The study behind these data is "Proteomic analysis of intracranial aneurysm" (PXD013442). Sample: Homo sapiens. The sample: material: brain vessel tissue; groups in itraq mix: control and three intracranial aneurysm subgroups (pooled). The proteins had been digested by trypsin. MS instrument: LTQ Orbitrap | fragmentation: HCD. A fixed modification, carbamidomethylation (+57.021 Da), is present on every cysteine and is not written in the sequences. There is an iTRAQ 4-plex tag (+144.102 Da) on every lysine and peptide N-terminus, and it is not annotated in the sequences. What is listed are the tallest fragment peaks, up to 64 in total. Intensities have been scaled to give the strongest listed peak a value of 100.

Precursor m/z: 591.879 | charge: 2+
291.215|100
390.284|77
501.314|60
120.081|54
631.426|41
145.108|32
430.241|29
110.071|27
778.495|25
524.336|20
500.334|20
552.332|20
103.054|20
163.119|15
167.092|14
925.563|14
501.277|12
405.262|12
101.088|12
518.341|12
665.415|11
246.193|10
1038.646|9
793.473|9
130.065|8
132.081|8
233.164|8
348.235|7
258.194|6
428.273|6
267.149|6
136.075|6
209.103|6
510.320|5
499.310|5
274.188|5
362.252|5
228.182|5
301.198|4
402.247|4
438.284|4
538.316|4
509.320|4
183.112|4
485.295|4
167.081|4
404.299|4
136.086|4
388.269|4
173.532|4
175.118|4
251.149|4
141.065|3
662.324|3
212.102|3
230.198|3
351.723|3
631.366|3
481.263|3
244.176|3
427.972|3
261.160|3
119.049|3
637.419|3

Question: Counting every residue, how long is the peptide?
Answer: Number of residues: 7.

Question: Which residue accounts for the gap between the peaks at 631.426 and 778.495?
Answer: The gap is 147.069, which matches phenylalanine (F), residue mass 147.068.

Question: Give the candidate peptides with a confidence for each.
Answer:
* LFFLQVK 0.99

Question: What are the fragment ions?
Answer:
F immonium 120.081
whole tag 145.108
a1 230.198
FL-CO internal 233.164
b1 258.194
FL internal 261.160
y1-NH3 274.188
y1 291.215
y2 390.284
b2 405.262
y3-H2O 500.334
y3-NH3 501.314
y3 518.341
a3 524.336
b3 552.332
y4 631.426
a4 637.419
b4 665.415
y5 778.495
b5 793.473
y6 925.563

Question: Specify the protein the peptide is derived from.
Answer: Moesin (MSN, P26038), residues 101 to 107 (not unique: other genes encoding it, 3).